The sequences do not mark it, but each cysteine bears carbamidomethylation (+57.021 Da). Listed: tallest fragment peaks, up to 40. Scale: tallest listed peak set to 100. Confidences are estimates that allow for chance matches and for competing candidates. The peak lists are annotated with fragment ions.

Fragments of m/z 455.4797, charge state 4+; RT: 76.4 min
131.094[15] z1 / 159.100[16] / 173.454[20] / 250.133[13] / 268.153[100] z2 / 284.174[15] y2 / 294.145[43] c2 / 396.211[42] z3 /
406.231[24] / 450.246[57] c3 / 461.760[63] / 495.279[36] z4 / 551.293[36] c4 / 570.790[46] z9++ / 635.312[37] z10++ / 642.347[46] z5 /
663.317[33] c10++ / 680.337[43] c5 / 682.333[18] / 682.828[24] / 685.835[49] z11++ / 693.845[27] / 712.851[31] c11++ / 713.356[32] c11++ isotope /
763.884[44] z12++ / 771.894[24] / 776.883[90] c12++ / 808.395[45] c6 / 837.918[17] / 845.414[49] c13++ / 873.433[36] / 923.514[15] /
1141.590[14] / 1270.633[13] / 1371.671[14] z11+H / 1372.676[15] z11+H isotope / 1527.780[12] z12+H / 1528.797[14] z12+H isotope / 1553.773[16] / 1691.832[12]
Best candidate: EFRTEQCPLFVQHK (high, 99%)
PTMs: only the fixed ones
Precursor error: +0.8 ppm
Protein: RING finger protein unkempt homolog (Unk, Q8BL48)
Stretches of unproven order: E1-F2, C7-L9

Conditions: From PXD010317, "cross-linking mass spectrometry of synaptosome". organism=Mus musculus. The sample: run type: fraction series; strain: C57BL/6; material: hippocampus; extract: synaptosome fraction; treatment: DSSO cross-linking; fraction: SCX fraction 19. Peptides were produced with trypsin as the protease. MS instrument: LTQ Orbitrap Elite | fragmentation: ETD.